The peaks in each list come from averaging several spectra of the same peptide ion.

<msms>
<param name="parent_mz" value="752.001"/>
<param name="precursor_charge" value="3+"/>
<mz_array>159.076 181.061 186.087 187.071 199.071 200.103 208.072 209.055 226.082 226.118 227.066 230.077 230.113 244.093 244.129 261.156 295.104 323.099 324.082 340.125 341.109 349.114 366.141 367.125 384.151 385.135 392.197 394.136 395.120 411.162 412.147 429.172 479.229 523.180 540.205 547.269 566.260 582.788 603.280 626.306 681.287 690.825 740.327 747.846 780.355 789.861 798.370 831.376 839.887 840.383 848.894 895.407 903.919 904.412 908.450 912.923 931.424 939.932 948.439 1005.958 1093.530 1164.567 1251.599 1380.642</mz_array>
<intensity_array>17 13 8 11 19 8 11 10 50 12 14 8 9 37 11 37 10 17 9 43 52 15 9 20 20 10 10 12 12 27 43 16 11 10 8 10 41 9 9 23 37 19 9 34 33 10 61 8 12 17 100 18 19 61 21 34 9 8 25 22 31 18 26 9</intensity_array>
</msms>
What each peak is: y2 = 261.16; y3 = 392.20; y4 = 479.23; y5 = 566.26; y6 = 681.29; y7 = 780.36; y8 = 908.45; y10 = 1093.53; y10++ = 547.27; y11 = 1164.57; y11++ = 582.79; y12 = 1251.60; y12++ = 626.31; y13 = 1380.64; y13++ = 690.83; y14++ = 747.85; y15++ = 798.37; y16++ = 848.89; y17++ = 912.92; y18++ = 948.44; y19++ = 1005.96; b2 = 244.09; y2-NH3 = 244.13; y15-NH3++ = 789.86; y16-H2O++ = 839.89; y16-NH3++ = 840.38; y17-H2O++ = 903.92; y17-NH3++ = 904.41; y18-NH3++ = 939.93; b2-H2O = 226.08; b2-NH3 = 227.07; b3-H2O = 341.11; b4-H2O = 412.15; b5-H2O = 540.21; int SA = 159.08; int GQ = 186.09; int N(deam)A = 187.07; int AQ = 200.10; int NN(deam) = 230.08; int QT = 230.11; int NN(deam)AQ = 429.17
Top hit: ENN(deam)AQTTNESAGQKVDSSMNK
Conf.: probable
Close rivals: none close
Mods: deamidation on N3
Monoisotopic mass: 2252.9815 Da
From protein: Osmotically-inducible protein Y (osmY, P0AFH8)
Protein positions: 29-49
Protein's organism: Escherichia coli
Residues the ladder does not order: E1-N2, G12-Q13, N20-K21

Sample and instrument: Sample: Escherichia coli. How were the ions fragmented? By HCD.